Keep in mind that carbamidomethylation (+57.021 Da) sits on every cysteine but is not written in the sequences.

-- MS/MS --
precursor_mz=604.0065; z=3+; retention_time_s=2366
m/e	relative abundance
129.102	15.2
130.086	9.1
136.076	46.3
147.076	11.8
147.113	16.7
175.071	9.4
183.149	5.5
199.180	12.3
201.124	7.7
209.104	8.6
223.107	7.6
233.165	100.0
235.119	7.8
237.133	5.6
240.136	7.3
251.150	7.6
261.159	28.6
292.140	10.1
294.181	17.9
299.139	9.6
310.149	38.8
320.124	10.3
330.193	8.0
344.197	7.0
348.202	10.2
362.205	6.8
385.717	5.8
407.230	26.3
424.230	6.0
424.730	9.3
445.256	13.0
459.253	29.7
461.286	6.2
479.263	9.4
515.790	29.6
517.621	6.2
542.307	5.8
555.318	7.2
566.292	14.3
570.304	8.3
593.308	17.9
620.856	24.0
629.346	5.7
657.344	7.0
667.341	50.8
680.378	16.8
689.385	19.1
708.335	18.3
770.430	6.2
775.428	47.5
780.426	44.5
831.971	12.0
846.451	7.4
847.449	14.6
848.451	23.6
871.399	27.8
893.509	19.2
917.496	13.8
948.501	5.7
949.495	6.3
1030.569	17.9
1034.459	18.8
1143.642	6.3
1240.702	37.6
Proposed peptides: {"FLTAHPIHLITSGQFK": "high, 99%"}
Modified residues: none | Molecular formula: C86H132N22O21 | Theoretical neutral mass: 1808.9937 Da | Intensity explained: 60% | Cleavages seen: 13 of 15 | Precursor neutral mass: 1808.998 Da | Residues the ladder does not order: I7-H8, G13-Q14
Fragment matches:
  129.102 y(1)-H2O
  130.086 y(1)-NH3
  147.113 y(1)
  209.104 int. AH
  233.165 a(2)
  235.119 int. HP
  240.136 y(4)^2
  251.150 int. IH
  261.159 b(2)
  292.140 int. TAH-H2O
  294.181 y(2)
  310.149 int. TAH
  344.197 b(3)-H2O
  348.202 int. HPI
  362.205 b(3)
  459.253 b(8)^2
  461.286 int. PIHL
  479.263 y(4)
  515.790 b(9)^2
  542.307 a(5)
  566.292 y(5)
  570.304 b(5)
  620.856 y(11)^2
  667.341 y(6)
  680.378 y(12)-H2O^2
  689.385 y(12)^2
  775.428 y(14)^2
  831.971 y(15)^2
  893.509 y(8)
  917.496 b(8)
  1143.642 y(10)
  1240.702 y(11)

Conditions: Sample from Psylliodes chrysocephalus. Sample details: material: whole body, adult females (pool of 4). Protease for the digest: trypsin. How were the spectra acquired? On Q Exactive, using HCD.